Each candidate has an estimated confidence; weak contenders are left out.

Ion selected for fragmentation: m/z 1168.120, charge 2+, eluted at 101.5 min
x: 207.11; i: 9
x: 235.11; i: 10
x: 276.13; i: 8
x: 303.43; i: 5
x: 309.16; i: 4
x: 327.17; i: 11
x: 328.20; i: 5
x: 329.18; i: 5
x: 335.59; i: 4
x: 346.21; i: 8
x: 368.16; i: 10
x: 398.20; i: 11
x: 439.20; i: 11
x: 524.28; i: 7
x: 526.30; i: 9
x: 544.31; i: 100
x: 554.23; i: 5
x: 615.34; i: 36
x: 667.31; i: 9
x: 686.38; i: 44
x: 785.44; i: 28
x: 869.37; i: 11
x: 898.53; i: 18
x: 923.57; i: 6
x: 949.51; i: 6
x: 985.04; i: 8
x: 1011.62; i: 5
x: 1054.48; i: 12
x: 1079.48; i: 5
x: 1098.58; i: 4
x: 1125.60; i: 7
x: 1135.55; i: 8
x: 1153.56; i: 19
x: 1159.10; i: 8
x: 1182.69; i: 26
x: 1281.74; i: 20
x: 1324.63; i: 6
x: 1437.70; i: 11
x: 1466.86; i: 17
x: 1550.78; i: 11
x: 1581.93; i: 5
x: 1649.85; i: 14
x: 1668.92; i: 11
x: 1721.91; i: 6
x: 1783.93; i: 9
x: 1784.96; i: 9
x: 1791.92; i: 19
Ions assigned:
ion	m/z
y3	346.21
y5	544.31
y6	615.34
y7	686.38
y8	785.44
y9	898.53
y10	1011.62
y12	1182.69
y13	1281.74
y15	1466.86
y17	1668.92
y18	1783.93
b3	368.16
b4	439.20
b6	667.31
b8	869.37
b10	1054.48
b11	1153.56
b13	1324.63
b14	1437.70
b15	1550.78
b16	1649.85
b18	1791.92
y3-NH3	329.18
y5-H2O	526.30
b11-H2O	1135.55
precursor-H2O++	1159.10
int(GFA)	276.13
int(PTQ-H2O)	309.16
int(PTQ)	327.17
int(APTQ)	398.20
Top candidate: YGFALDSDGKVGNIIVAAPTQAK
Confidence: confident
Modified residues: none
Formula: C105H167N27O33
Calculated monoisotopic mass: 2334.2220 Da
Intensity explained: 83%
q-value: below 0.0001
Neutral mass: 2334.225 Da

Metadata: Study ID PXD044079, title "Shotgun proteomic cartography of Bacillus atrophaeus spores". Source organism: Bacillus atrophaeus ATCC 9372. Enzyme used for proteolysis: trypsin. Acquired on Q Exactive HF.